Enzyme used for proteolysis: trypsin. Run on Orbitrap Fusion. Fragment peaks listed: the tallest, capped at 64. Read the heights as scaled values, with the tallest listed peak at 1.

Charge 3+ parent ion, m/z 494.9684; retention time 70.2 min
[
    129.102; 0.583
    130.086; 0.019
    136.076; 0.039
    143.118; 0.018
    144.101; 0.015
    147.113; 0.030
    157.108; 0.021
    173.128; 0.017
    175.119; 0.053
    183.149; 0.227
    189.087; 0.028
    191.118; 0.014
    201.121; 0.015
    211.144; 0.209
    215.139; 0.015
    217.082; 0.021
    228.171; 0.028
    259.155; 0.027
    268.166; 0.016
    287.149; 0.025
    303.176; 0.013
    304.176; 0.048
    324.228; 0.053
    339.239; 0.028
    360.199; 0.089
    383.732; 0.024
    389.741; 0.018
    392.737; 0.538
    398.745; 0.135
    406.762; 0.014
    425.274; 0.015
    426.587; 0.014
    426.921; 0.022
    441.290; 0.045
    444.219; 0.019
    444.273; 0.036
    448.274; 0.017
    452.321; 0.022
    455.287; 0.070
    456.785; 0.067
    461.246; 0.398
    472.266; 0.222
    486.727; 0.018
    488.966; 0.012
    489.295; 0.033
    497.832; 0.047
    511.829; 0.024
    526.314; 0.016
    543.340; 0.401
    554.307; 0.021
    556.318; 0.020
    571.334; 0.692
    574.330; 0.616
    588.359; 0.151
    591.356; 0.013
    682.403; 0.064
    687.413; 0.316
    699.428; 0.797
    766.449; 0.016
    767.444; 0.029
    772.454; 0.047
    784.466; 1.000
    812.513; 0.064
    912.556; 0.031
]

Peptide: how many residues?
The peptide is 13 residues long.

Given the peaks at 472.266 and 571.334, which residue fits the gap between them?
Spacing 99.068 -> valine (V), residue mass 99.068.

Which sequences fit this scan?
RFPAVKPLITGQR (prob. 0.99)

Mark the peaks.
- 784.466: y7
- 699.428: b6
- 571.334: b5
- 574.330: y5
- 392.737: y7^2+
- 543.340: a5
- 461.246: y4
- 687.413: y6
- 183.149: PL-28 internal
- 472.266: b4
- 211.144: PL internal
- 398.745: b7^2+
- 360.199: y3
- 455.287: b8^2+
- 456.785: y8^2+
- 682.403: b6-17
- 324.228: PLI internal
- 175.119: y1
- 304.176: b2
- 444.273: a4
- 489.295: precursor-17^3+
- 912.556: y8
- 767.444: y7-17
- 228.171: VK internal
- 339.239: KPL internal
- 287.149: b2-17
- 383.732: y7-18^2+
- 511.829: b9^2+
- 452.321: KPLI internal
- 554.307: b5-17
- 157.108: y1-18
- 556.318: y5-18
- 444.219: y4-17
- 389.741: b7-18^2+
- 448.274: y8-17^2+
- 268.166: PAV internal
- 766.449: y7-18
- 215.139: IT internal
- 201.121: b3^2+
- 425.274: PLIT internal
- 303.176: y2
- 488.966: precursor-18^3+

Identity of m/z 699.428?
Ion: b6. m/z: 699.428. Corresponds to the first 6 residues (RFPAVK), charge 1+.

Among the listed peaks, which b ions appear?
b2, b3, b4, b5, b6, b7, b8 and b9.